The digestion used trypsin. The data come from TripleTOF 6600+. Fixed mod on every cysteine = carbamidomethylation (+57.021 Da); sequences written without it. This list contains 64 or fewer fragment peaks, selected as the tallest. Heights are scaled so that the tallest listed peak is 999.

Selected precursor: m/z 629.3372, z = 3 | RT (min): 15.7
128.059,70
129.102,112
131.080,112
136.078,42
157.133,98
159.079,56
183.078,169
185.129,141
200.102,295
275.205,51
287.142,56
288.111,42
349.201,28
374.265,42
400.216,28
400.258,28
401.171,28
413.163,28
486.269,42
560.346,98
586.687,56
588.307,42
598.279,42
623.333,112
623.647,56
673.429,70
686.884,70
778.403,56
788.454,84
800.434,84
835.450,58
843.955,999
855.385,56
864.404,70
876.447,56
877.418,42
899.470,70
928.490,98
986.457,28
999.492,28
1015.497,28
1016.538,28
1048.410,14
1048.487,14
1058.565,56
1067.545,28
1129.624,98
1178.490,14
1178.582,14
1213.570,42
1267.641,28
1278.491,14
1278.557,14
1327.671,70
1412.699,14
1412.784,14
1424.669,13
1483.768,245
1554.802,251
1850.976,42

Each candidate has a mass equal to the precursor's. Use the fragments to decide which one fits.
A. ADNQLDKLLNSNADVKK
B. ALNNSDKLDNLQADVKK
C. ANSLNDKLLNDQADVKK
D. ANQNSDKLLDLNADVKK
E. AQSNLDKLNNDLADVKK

Option E, AQSNLDKLNNDLADVKK. Matched b and y fragment ions: 2 for A, 3 for B, 2 for C, 2 for D and 12 for E.

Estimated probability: 0.99
Matched peaks: 275.205 is y2; 560.346 is y5; 673.429 is y6; 788.454 is y7; 1016.538 is y9; 1129.624 is y10; 686.884 is y12++; 800.434 is y14++; 843.955 is y15++; 200.102 is b2; 401.171 is b4; 1213.570 is b11; 129.102 is y1-H2O; 999.492 is y9-NH3; 835.450 is y15-NH3++; 899.470 is y16-NH3++; 183.078 is b2-NH3; 598.279 is b11-H2O++; 623.333 is parent-H2O+++; 157.133 is internal LA-CO; 185.129 is internal LA